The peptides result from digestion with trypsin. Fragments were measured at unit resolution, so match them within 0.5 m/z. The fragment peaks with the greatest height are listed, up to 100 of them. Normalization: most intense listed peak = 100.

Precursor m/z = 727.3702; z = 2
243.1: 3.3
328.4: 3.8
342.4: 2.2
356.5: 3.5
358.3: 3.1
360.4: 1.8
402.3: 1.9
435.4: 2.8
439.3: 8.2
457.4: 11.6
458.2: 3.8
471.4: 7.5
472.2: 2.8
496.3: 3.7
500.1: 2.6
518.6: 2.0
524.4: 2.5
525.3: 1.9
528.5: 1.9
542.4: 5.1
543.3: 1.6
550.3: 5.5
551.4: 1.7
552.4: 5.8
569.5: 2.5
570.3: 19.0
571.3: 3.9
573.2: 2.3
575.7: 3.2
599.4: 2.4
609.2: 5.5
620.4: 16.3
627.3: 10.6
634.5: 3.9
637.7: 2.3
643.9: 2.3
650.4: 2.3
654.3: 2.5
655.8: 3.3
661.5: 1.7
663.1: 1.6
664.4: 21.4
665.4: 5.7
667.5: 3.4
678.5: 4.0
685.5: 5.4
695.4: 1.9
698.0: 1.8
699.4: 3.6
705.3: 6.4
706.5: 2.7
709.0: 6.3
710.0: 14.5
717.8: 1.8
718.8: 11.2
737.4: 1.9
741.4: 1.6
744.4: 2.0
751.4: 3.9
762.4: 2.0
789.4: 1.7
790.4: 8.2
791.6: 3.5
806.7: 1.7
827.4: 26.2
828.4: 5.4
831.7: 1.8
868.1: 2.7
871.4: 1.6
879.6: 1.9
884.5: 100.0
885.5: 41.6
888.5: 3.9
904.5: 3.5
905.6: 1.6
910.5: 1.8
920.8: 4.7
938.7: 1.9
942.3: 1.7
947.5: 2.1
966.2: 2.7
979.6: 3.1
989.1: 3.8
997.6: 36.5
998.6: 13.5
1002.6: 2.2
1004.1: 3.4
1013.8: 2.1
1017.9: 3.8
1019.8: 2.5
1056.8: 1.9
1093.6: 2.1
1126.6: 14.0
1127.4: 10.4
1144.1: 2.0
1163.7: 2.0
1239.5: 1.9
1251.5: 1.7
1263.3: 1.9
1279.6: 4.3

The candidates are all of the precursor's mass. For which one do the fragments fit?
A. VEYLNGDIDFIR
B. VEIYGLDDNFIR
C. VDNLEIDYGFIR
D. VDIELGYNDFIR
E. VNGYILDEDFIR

VDIELGYNDFIR, option D. Ion types: b and y; matched: 7 for A, 7 for B, 7 for C, 17 for D and 6 for E.

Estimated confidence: confident, 99%
Ion assignments:
y3	435.4
b4-H2O	439.3
b4	457.4
b4 M+1	458.2
a5	542.4
y4	550.3
y4 M+1	551.4
b5-H2O	552.4
b5	570.3
b5 M+1	571.3
a6	599.4
y10^2	620.4
b6	627.3
y5	664.4
y5 M+1	665.4
b7	790.4
y6	827.4
y6 M+1	828.4
y7	884.5
y7 M+1	885.5
b8	904.5
b8 M+1	905.6
y8	997.6
y8 M+1	998.6
y9	1126.6
y9 M+1	1127.4
b11	1279.6